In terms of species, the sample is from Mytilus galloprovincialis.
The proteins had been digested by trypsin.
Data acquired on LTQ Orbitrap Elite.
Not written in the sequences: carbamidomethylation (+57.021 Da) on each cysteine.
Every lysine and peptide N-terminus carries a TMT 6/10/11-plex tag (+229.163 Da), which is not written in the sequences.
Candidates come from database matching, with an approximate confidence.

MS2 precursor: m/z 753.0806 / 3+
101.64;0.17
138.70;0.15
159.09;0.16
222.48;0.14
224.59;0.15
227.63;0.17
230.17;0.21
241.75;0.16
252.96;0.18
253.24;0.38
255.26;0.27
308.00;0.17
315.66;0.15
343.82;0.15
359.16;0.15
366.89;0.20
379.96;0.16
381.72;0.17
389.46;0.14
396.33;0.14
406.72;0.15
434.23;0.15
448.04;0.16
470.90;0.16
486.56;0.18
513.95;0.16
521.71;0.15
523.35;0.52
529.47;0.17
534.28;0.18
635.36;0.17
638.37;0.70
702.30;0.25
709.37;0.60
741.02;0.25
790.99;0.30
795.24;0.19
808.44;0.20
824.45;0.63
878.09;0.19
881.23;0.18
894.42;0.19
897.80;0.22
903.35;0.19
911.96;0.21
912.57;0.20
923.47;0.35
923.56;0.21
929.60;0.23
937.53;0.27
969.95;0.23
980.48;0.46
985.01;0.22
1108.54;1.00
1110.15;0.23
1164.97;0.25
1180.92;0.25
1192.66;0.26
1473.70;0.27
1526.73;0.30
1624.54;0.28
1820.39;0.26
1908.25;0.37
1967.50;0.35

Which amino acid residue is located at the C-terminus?
Lysine (K).

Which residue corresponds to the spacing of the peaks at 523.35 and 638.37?
The two peaks differ by 115.02; this matches aspartate (D), residue mass 115.03.

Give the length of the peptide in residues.
Number of residues: 16.

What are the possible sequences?
#1 FSTSGVDGQVIIWDFK, probability 99%

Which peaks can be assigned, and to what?
Imm-W 159.09
tag ion 230.17
y2 523.35
y3 638.37
b5 709.37
b6 808.44
y4 824.45
b7 923.47
y5 937.53
b8 980.48
b9 1108.54